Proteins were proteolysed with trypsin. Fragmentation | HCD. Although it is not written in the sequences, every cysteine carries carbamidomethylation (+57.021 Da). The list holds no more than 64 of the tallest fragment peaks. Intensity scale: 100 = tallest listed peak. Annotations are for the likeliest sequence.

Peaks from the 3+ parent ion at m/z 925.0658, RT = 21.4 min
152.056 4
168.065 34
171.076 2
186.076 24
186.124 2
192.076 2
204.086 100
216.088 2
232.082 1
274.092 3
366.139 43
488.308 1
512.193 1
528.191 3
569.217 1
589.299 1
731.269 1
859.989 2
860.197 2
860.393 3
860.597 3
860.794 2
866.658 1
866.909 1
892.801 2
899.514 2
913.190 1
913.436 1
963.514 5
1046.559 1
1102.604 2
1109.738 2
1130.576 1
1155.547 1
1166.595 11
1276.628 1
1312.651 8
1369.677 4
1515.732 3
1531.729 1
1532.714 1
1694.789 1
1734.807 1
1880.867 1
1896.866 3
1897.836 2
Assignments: 488.308 = y4, 589.299 = b5, 168.065 = oxonium HexNAc-2H2O, 186.076 = oxonium HexNAc-H2O, 204.086 = oxonium HexNAc, 366.139 = oxonium HexHexNAc, 512.193 = oxonium HexHexNAcFuc, 528.191 = oxonium Hex2HexNAc, 963.514 = Y0, 1166.595 = Y1, 1312.651 = Y1+Fuc, 1369.677 = Y2, 1515.732 = Y2+Fuc, 1531.729 = Y3
Peptide: N[+1809.6661]M[+15.9949]TLLVEK
Estimated confidence: high
Modified residues: an N-glycan of composition HexNAc5Hex4Fuc1 on N1 and oxidation on M2
Monoisotopic mass: 2772.1767 Da
Mass error: -0.4 ppm
Matched intensity: 80%
Order not shown by the fragments: N1-L4, V6-K8